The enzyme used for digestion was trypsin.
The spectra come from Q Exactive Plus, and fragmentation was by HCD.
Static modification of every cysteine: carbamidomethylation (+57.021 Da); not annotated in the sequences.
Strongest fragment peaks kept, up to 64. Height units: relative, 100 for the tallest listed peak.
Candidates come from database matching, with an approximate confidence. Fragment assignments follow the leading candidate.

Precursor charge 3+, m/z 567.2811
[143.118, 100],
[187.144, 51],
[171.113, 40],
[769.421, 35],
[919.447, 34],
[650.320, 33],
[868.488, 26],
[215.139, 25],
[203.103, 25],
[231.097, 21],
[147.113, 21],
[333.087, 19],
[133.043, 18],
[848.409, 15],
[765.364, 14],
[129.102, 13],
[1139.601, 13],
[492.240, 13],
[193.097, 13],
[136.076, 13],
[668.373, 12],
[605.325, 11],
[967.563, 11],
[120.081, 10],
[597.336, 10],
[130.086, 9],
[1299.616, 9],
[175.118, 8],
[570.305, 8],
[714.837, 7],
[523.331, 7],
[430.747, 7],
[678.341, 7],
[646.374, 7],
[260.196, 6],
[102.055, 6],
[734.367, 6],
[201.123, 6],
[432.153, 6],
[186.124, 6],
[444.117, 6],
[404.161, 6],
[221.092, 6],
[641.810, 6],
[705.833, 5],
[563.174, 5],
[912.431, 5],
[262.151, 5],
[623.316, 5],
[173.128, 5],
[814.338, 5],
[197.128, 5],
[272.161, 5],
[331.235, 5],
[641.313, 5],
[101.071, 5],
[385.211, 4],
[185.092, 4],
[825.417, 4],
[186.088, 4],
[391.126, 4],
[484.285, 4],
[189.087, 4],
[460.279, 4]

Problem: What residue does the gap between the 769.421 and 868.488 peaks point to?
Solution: The gap amounts to 99.067; the matching residue is valine (V) at residue mass 99.068.

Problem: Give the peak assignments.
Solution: [(102.055, "E immonium"), (129.102, "y1-18"), (130.086, "y1-17"), (133.043, "C(cam) immonium"), (143.118, "a2"), (147.113, "y1"), (171.113, "b2"), (173.128, "int(VT-28)"), (201.123, "int(VT)"), (203.103, "int(TE-28)"), (231.097, "int(TE)"), (260.196, "y2"), (272.161, "b3"), (331.235, "y3"), (333.087, "int(CGD)"), (385.211, "y7^2"), (391.126, "int(TEC)"), (432.153, "int(CGDV)"), (460.279, "y4"), (484.285, "y9^2"), (570.305, "y11^2"), (597.336, "y5"), (641.313, "y12-18^2"), (641.810, "y12-17^2"), (650.320, "y12^2"), (668.373, "y6"), (705.833, "y13-18^2"), (714.837, "y13^2"), (765.364, "y14^2"), (769.421, "y7"), (814.338, "b8-18"), (868.488, "y8"), (967.563, "y9"), (1139.601, "y11"), (1299.616, "y12")]

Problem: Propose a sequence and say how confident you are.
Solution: AVTECGDVVTAHEALK (very strong)